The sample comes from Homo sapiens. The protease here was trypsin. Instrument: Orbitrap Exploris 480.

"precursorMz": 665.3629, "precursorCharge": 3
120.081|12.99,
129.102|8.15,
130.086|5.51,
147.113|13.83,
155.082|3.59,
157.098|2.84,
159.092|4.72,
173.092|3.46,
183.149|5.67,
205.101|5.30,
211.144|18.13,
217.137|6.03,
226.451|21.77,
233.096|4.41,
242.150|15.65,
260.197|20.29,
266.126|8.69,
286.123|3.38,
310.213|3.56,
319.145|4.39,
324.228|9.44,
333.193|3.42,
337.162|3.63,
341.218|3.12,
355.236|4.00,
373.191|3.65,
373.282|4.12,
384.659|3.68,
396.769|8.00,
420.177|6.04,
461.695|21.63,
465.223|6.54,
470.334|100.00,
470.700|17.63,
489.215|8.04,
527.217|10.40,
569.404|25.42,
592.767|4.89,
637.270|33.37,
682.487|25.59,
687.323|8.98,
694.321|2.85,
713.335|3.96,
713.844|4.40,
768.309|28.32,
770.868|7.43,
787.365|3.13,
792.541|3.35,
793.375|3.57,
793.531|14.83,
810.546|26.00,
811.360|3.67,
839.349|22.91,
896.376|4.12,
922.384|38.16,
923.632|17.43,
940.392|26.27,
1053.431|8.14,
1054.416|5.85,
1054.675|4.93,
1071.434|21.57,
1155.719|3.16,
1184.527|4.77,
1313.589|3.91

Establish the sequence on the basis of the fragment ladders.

The precursor ion at m/z 665.3629 carries charge 3+, so its neutral mass is 1993.067 Da.

y series read C-terminus first; origin at water plus a proton (19.018):
y1 147.113: +128.095 = K
y2 260.197: +113.084 = L/I
y3 373.282: +113.085 = L/I
y4 470.334: +97.052 = P
y5 569.404: +99.070 = V
y6 682.487: +113.083 = L/I
y7 810.546: +128.059 = Q
y8 923.632: +113.086 = L/I
y9 1054.675: +131.043 = M
y10 1155.719: +101.044 = T
Last y ion to whole peptide (MH+): 838.36 = a stretch that the mass alone does not identify

We read the b series from the N-terminus, starting from a proton (1.007):
b2 266.126: +265.119 = a gap that could be H + Q
b3 337.162: +71.036 = A
b4 465.223: +128.061 = Q
b6 637.270: +172.047 = a gap that could be D + G
b7 768.309: +131.039 = M
b8 839.349: +71.040 = A
b9 940.392: +101.043 = T
b10 1071.434: +131.042 = M
b11 1184.527: +113.093 = L/I

Partial sequence: (265.119 Da)AQ(172.047 Da)MATMLQLVPLLK. L = Leu or Ile.

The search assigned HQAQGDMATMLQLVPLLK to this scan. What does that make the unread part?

265.119 Da is HQ, whose residues add up to 265.117.
172.047 Da is GD, whose residues add up to 172.048.
Its calculated mass is 1993.049 Da, and the precursor gives 1993.067.

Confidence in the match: very likely, 90%
Fragment ions:
y1-H2O 129.10
y1-NH3 130.09
y1 147.11
int(AT-H2O) 155.08
int(AT) 173.09
int(PL-CO) 183.15
int(TM-CO) 205.10
int(PL) 211.14
int(TM) 233.10
int(LQ) 242.15
y2 260.20
b2 266.13
int(LVP) 310.21
int(PLL) 324.23
b3 337.16
int(QLV) 341.22
int(LQL) 355.24
int(MLQ) 373.19
y3 373.28
b7^2 384.66
b8^2 420.18
b9-H2O^2 461.70
b4 465.22
y4 470.33
b9^2 470.70
b10-H2O^2 527.22
y5 569.40
b11^2 592.77
b6 637.27
y6 682.49
b13^2 713.34
b7 768.31
y7 810.55
b8 839.35
b9-H2O 922.38
y8 923.63
b9 940.39
b10-H2O 1053.43
b10-NH3 1054.42
y9 1054.68
b10 1071.43
y10 1155.72
b11 1184.53